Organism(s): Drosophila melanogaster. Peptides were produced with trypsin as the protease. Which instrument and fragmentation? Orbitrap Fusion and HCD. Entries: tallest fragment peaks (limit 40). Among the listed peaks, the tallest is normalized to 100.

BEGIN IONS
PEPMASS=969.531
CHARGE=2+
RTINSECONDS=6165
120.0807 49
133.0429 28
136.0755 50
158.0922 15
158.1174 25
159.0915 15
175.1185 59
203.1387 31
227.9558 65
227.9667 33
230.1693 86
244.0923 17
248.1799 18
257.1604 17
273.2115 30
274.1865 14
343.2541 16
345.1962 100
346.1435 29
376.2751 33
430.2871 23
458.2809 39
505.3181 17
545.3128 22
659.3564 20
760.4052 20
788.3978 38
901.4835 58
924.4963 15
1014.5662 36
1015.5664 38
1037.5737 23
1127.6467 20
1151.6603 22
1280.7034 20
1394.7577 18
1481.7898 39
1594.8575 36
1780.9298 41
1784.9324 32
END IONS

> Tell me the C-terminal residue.
R, that is, arginine.

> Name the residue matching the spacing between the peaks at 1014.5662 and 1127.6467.
The residue mass of leucine or isoleucine (L/I) is 113.0841, which matches the gap of 113.0805.

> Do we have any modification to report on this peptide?
Yes, it carries a TMT 6/10/11-plex tag on the N-terminus.

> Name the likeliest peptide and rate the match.
#1 [TMT6plex]-DISNELLIFNEFVR, probability 0.99

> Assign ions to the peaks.
175.1185: y1 | 274.1865: y2 | 924.4963: y7 | 1037.5737: y8 | 345.1962: b1 | 458.2809: b2 | 545.3128: b3 | 659.3564: b4 | 788.3978: b5 | 901.4835: b6 | 1014.5662: b7 | 1127.6467: b8 | 158.0922: y1-17 | 257.1604: y2-17 | 430.2871: a2 | 760.4052: a5 | 244.0923: NE internal | 120.0807: imm(F) | 230.1693: tag ion | 1015.5664: b7 M+1

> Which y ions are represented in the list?
y1, y2, y7 and y8.

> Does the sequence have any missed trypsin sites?
Missed sites: 0.

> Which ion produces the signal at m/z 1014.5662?
The peak at m/z 1014.5662 is the ion b7, which here means the first 7 residues (DISNELL), charge 1+.